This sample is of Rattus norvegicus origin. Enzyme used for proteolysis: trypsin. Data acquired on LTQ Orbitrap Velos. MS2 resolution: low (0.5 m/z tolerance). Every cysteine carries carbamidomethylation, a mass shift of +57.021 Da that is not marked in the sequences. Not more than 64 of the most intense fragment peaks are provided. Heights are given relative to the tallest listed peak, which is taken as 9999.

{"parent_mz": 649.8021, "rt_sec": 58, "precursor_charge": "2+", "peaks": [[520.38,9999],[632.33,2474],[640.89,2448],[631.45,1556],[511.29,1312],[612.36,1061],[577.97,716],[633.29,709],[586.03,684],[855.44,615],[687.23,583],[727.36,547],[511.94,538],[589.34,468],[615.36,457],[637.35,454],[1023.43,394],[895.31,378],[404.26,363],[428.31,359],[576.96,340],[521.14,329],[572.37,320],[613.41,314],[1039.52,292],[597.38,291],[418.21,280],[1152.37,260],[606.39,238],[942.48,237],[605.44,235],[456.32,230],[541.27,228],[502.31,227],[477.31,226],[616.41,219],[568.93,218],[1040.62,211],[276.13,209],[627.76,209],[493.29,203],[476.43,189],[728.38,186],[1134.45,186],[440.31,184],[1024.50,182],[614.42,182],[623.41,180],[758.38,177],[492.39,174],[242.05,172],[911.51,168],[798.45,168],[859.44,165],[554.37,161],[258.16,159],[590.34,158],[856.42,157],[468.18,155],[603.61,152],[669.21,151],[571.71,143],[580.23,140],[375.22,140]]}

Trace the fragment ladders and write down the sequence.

Precursor: m/z 649.8021; charge: 2+; neutral mass: 1297.590 Da.

y ladder from the C-terminus, baseline water + proton = 19.018:
y2 276.13: +257.11 = perhaps A + W, or C(+57.02) + P, or E + K/Q, or R + T (order unknown)
y3 404.26: +128.13 = K/Q
y4 541.27: +137.01 = H
y5 612.36: +71.09 = A
y6 727.36: +115.00 = D
y? 855.44: +128.08 = perhaps K/Q, or A + G (order unknown)
y? 942.48: +87.04 = S
y? 1039.52: +97.04 = P
Going from the last y ion to the whole peptide (MH+): 259.08 = perhaps C(+57.02) + V, or K/Q + M (order unknown)

b ions in order from the N-terminus, measured from a proton (1.007):
b? 572.37: +571.36 = a gap that this step does not resolve
b? 687.23: +114.86 = D
b? 895.31: +208.08 = perhaps A + H (order unknown)
b? 1023.43: +128.12 = K/Q
b? 1152.37: +128.94 = E
MH+ - H2O - last b ion: 128.22 = K/Q

These singly charged ions give only part of the sequence: [259.08 Da]PS[128.08 Da]DAH(K/Q)E(K/Q).

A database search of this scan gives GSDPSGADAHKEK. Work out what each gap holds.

259.08 Da is GSD, whose residues add up to 259.080.
128.08 Da is GA, whose residues add up to 128.059.
The whole peptide comes to 1297.590 Da, against 1297.590 measured.

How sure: almost certain, 99%
Fragment ions: y2 = 276.13 | y3 = 404.26 | y8++ = 428.31 | y10-H2O++ = 511.29 | y10++ = 520.38 | y4 = 541.27 | b7 = 572.37 | y11++ = 577.97 | y5 = 612.36 | y5 iso1 = 613.41 | prec-H2O++ = 640.89 | b8 = 687.23 | y6 = 727.36 | y6 iso1 = 728.38 | y8 = 855.44 | y8 iso1 = 856.42 | b10 = 895.31 | y9 = 942.48 | b11 = 1023.43 | b11 iso1 = 1024.50 | y10 = 1039.52 | y10 iso1 = 1040.62 | b12 = 1152.37